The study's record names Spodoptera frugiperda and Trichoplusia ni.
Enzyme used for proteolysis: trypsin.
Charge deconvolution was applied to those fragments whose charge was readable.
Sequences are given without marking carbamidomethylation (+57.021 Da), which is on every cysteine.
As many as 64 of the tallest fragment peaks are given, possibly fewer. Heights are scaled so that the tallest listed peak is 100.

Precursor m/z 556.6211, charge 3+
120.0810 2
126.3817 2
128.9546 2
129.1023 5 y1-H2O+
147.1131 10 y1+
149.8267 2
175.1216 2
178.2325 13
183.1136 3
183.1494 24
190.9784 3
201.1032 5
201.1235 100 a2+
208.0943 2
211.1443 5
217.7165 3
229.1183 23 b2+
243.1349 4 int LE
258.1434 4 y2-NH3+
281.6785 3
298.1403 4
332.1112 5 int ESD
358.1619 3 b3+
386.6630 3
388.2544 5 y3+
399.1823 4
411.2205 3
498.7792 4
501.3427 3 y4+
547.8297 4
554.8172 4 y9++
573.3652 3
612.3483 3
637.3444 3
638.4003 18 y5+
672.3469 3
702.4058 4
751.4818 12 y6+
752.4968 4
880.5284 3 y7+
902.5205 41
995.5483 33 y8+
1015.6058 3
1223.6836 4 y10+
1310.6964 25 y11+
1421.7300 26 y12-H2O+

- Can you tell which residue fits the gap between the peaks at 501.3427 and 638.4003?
  The residue matching the gap of 137.0576 is histidine (H), residue mass 137.0589.

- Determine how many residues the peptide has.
  Length: 14 residues.

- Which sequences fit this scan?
  - DLESDIDELHLLQK	very strong

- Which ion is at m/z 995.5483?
  The signal at m/z 995.5483 is annotated y8+: the last 8 residues (DELHLLQK), charge 1+.

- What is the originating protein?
  Uncharacterized protein LOC113492548 isoform X1 (LOC113492548, A0A7E5VC26, Trichoplusia ni), residues 789 to 802.